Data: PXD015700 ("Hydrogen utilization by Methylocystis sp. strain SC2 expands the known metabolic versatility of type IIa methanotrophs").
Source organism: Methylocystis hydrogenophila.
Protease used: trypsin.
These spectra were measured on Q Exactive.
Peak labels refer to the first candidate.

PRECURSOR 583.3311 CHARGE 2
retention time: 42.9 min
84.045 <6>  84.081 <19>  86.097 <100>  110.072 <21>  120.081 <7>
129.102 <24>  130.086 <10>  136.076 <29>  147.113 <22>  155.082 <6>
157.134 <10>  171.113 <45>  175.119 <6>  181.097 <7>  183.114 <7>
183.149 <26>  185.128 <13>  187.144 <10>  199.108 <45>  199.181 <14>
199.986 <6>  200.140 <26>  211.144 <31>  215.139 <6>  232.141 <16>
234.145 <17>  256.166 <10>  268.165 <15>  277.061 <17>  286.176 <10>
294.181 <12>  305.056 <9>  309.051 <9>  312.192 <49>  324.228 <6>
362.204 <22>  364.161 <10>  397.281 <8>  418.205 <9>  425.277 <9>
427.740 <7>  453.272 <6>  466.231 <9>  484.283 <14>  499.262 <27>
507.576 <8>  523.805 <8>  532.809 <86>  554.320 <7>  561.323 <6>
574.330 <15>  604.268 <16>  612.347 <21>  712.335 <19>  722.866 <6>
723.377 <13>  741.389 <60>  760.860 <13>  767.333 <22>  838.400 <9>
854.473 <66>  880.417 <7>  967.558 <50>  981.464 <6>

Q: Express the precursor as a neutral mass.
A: Neutral mass = 2 × (m/z − 1.00728) = 1164.648 Da.

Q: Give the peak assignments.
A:
- 147.113: y1
- 234.145: y2
- 362.204: y4
- 499.262: y5
- 612.347: y6
- 741.389: y7
- 854.473: y8
- 427.740: y8++
- 967.558: y9
- 484.283: y9++
- 532.809: y10++
- 199.108: b2
- 312.192: b3
- 425.277: b4
- 554.320: b5
- 129.102: y1-H2O
- 130.086: y1-NH3
- 723.377: y7-H2O
- 523.805: y10-H2O++
- 181.097: b2-H2O
- 294.181: b3-H2O
- 171.113: a2
- 397.281: a4
- 574.330: precursor-H2O++
- 183.149: internal-PL-CO
- 211.144: internal-PL
- 324.228: internal-PLI
- 453.272: internal-PLIE
- 84.045: E-H2O immonium
- 84.081: K-NH3 immonium
- 86.097: L/I immonium
- 110.072: H immonium

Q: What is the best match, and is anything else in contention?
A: TPLIELHGASK (99%)

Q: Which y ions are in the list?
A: y1, y2, y4, y5, y6, y7, y8, y9 and y10.

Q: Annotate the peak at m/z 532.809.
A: m/z 532.809 = y10++; the last 10 residues (PLIELHGASK), charge 2+.